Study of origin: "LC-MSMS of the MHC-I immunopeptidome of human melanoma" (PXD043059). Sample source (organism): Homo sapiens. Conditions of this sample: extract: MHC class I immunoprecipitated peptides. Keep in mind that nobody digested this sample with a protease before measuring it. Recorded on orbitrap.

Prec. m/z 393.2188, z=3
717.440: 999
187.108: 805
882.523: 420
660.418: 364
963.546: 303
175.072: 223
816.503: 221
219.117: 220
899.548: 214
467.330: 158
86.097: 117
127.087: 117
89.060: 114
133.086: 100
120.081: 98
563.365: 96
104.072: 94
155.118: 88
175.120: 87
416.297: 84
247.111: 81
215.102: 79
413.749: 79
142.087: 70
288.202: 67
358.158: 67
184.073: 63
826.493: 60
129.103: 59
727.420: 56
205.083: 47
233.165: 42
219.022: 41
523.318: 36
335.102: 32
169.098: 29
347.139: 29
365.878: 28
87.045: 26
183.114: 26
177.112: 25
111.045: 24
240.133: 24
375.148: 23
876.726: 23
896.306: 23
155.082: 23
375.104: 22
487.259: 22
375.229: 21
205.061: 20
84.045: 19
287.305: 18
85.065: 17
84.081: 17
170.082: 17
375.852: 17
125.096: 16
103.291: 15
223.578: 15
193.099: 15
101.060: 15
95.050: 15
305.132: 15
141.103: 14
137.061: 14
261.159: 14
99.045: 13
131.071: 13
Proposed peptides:
1) DVM(ox)VGPFKLR [confident, 99%]
Modified residues: oxidation on M3
Precursor mass error: +1.7 ppm
Intensity explained: 62%
Cleavages seen: 8 of 9
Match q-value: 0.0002
Source protein: PALM2-AKAP2 fusion protein (PALM2AKAP2, Q9Y2D5)
Species: Homo sapiens
Explained peaks:
* 175.120 = y1
* 288.202 = y2
* 416.297 = y3
* 563.365 = y4
* 660.418 = y5
* 717.440 = y6
* 816.503 = y7
* 963.546 = y8
* 215.102 = b2
* 899.548 = y8-CH4SO
* 187.108 = a2
* 127.087 = int(GP-CO)
* 155.082 = int(GP)
* 219.117 = int(VM(ox)-CO)
* 247.111 = int(VM(ox))
* 84.081 = imm. K-NH3
* 86.097 = imm. L/I
* 120.081 = imm. F